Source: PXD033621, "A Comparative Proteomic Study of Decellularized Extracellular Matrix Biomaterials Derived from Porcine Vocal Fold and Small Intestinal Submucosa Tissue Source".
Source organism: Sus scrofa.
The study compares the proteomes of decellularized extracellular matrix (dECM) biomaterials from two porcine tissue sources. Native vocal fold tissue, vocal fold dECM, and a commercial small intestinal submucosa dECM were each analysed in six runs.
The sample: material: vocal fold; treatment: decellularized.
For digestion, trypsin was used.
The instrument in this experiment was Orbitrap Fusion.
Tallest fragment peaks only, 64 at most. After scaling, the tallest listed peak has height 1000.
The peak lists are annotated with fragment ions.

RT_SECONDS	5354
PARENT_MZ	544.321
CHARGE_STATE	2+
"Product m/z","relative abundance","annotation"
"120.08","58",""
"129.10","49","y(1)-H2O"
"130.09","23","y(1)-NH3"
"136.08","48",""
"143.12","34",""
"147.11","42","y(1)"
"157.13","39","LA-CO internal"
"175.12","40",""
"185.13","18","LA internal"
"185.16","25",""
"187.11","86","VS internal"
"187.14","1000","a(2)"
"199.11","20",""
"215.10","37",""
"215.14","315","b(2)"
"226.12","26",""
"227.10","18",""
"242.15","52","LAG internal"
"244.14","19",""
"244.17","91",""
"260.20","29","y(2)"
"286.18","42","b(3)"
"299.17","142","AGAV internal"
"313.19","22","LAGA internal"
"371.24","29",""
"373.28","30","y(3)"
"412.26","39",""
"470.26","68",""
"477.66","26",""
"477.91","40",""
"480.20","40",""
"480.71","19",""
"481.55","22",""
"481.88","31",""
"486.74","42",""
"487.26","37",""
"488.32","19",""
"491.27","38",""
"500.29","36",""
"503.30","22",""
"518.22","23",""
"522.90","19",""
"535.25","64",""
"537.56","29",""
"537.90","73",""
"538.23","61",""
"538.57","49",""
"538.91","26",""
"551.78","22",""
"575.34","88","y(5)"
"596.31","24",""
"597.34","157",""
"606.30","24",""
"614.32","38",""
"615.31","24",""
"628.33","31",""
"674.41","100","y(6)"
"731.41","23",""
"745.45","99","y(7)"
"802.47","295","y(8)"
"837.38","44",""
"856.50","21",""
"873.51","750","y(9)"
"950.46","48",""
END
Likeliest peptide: TLAGAVSDLLK (confident, 99%)
PTMs: none; Molecular formula: C48H86N12O16; Calculated monoisotopic mass: 1086.6285 Da; Intensity explained: 65%; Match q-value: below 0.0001; Residues whose order the peaks leave open: T1-L2, S7-D8